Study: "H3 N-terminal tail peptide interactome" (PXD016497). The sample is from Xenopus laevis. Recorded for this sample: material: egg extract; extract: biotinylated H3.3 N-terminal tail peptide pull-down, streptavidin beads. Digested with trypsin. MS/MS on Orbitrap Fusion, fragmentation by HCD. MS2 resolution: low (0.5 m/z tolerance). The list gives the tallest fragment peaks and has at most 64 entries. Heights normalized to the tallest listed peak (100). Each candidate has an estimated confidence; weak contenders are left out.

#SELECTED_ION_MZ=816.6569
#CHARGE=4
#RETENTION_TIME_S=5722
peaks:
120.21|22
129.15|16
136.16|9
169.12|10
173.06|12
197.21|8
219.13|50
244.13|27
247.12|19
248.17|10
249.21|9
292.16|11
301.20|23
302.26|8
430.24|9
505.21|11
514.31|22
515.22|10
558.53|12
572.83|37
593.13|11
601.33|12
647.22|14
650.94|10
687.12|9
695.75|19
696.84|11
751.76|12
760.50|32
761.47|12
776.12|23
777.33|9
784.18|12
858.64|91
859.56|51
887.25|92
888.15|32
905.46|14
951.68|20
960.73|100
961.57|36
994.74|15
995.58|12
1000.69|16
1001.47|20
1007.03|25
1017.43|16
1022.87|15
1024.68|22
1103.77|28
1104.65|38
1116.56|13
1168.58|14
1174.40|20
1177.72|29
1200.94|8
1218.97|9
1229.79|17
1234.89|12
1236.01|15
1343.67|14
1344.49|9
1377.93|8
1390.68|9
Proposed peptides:
1. VFEEYKDFGTQFGPVECLNTRLFLEGPK (confidence 0.99)
Monoisotopic mass: 3262.6009 Da; Error: -0.7 ppm; Cleavages seen: 15 of 27; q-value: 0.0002; Taxon: Xenopus laevis; Precursor neutral mass: 3262.598 Da; Order not shown by the fragments: V1-F2, Y5-K6, D7-F8, P14-V15, C17-L18, N19-L24, P27-K28
Annotation: immonium F = 120.21; y1-H2O+ = 129.15; immonium Y = 136.16; a2+ = 219.13; y2+ = 244.13; b2+ = 247.12; y3+ = 301.20; y4+ = 430.24; b4+ = 505.21; b9++ = 558.53; y15+++ = 572.83; y13++ = 760.50; y15++ = 858.64; y16++ = 887.25; y17++ = 960.73; y18++ = 1024.68; y20++ = 1103.77; y10+ = 1174.40; y22++ = 1234.89; y12+ = 1390.68